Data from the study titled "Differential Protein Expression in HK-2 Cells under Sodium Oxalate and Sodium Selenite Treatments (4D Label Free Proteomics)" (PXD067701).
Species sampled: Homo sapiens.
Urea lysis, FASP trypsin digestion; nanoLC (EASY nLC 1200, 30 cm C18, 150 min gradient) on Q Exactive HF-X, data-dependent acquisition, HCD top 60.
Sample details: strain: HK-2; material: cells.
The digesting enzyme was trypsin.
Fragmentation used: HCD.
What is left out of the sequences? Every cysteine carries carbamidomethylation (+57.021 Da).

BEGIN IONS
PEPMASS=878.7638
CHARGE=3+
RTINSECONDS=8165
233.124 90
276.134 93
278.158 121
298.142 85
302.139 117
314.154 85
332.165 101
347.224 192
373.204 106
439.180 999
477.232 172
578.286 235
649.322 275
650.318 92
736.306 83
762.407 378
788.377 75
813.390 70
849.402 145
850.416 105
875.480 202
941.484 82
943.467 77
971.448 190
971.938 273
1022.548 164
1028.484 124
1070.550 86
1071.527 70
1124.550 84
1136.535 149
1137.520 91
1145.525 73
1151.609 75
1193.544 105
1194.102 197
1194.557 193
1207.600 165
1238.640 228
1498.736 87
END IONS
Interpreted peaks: 477.232 [y5+], 578.286 [y6+ +T], 649.322 [y7+ +A], 762.407 [y8+ +L], 875.480 [y9+ +I], 1022.548 [y10+ +F], 1151.609 [y11+ +E], 1238.640 [y12+ +S], 1498.736 [y14+ +PY], 302.139 [b3+ +TAE], 788.377 [b7+], 1136.535 [b10+ +SFN]
Ranking:
- TAEVNCLSFNPYSEFILATGSADK, probability 0.90
Modified residues: only the fixed ones; Formula: C116H176N28O40S; Calculated monoisotopic mass: 2633.2319 Da; Error: +14.3 ppm; Share of listed intensity explained: 34%; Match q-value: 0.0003; Observed mass: 2633.270 Da; Cleavage: one end was not made by the enzyme; Order not fixed by the main ion series: T1-E3, V4-L7, S8-N10, P11-Y12, G20-K24